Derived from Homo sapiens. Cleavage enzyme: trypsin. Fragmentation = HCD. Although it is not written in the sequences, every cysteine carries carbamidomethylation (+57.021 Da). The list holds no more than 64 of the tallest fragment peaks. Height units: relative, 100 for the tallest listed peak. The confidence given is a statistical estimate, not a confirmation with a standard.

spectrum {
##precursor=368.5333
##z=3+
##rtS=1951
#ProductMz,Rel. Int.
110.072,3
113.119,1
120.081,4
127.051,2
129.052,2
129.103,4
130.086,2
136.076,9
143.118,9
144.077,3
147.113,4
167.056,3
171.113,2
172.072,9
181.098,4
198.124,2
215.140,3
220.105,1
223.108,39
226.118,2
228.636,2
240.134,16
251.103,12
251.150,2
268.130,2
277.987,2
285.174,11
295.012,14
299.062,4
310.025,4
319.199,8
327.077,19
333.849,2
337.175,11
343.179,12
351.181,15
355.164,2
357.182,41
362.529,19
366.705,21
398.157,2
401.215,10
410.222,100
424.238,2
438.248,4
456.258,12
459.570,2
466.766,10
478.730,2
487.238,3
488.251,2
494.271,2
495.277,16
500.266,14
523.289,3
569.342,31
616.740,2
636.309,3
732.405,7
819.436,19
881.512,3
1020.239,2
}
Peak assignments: {"y7++": 410.222, "int(SY-CO)": 223.108, "y5": 569.342, "y6++": 366.705, "precursor-H2O+++": 362.529, "y7": 819.436, "y9++": 495.277, "y4": 456.258, "int(SY)": 251.103, "y5++": 285.174, "y8++": 466.766, "y7-H2O++": 401.215, "int(GL-CO)": 143.118, "b2": 172.072, "Y immonium": 136.076, "y3": 319.199, "y6": 732.405, "y1": 147.113, "y1-H2O": 129.103, "y4-H2O": 438.248, "a2": 144.077, "H immonium": 110.072, "b4-NH3": 355.164, "int(GL)": 171.113, "y1-NH3": 130.086, "b3-NH3": 268.130, "int(LH)": 251.150, "y4++": 228.636}
Proposed sequence: NGLSYLHTAK (firm)
Modified residues: none; Elemental formula: C49H78N14O15; Precursor error: +0.9 ppm; Bonds covered: 8 of 9; Protein match: Fibrillin-2 (FBN2, P35556); Taxon: Homo sapiens; Measured neutral mass: 1102.578 Da